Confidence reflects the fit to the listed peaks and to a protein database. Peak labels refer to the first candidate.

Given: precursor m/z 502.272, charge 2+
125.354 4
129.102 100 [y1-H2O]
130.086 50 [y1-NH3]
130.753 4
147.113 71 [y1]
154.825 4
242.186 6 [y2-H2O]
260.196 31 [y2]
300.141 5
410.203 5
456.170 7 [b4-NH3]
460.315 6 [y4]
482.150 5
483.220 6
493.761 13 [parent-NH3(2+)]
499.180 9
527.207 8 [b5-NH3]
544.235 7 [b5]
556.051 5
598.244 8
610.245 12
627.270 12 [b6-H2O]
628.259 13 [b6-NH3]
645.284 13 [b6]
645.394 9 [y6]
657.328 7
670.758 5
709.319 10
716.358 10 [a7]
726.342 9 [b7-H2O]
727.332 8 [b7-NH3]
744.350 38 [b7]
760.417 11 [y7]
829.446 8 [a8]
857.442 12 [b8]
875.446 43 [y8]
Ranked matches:
  KDDNATVLK (prob. 0.99)
Mods: none
Elemental formula: C42H74N12O16
Share of listed intensity explained: 84%
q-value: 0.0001
Precursor neutral mass: 1002.529 Da
Residues the ladder does not order: N4-A5

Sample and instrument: The specimen is from Marchantia polymorpha. Proteins were proteolysed with trypsin. Note that the data were acquired on Orbitrap Exploris 480 with HCD fragmentation.